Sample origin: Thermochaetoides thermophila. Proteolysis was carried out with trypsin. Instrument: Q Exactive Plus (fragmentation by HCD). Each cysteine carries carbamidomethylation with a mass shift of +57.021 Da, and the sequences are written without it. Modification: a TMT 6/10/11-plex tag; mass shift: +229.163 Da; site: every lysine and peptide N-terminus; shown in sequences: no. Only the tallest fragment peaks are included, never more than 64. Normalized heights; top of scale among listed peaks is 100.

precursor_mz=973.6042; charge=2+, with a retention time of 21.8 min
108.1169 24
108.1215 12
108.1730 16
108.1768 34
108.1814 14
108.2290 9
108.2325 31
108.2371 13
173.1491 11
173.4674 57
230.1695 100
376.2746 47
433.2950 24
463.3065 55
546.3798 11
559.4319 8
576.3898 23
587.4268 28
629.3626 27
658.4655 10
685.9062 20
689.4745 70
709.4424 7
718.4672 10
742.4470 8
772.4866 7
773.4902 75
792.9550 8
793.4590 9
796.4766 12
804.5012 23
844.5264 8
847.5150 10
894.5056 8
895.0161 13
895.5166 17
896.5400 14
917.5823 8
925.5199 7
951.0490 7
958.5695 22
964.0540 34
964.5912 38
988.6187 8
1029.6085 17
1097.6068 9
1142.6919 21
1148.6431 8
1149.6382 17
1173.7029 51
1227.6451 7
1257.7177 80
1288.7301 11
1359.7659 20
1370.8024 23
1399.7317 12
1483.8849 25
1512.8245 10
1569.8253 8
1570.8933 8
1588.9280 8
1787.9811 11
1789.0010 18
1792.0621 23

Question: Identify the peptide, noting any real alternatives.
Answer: KADANAIDLISK (confidence 0.90)

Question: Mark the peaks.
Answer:
230.1695: tag ion
376.2746: y1
463.3065: y2
559.4319: a1
576.3898: y3
587.4268: b1
629.3626: b8 2+
658.4655: b2
685.9062: b9 2+
689.4745: y4
742.4470: b10 2+
773.4902: b3
804.5012: y5
844.5264: b4
917.5823: y6
958.5695: b5
964.5912: p-H2O 2+
988.6187: y7
1029.6085: b6
1142.6919: b7
1173.7029: y9
1257.7177: b8
1288.7301: y10
1359.7659: y11
1370.8024: b9
1483.8849: b10
Likely also present: MKETAESYLGK [z=2] - y2 433.2950, y3 546.3798, y4 709.4424, b2 718.4672, y5 796.4766, b3 847.5150, y6 925.5199, y8 1097.6068, b6 1148.6431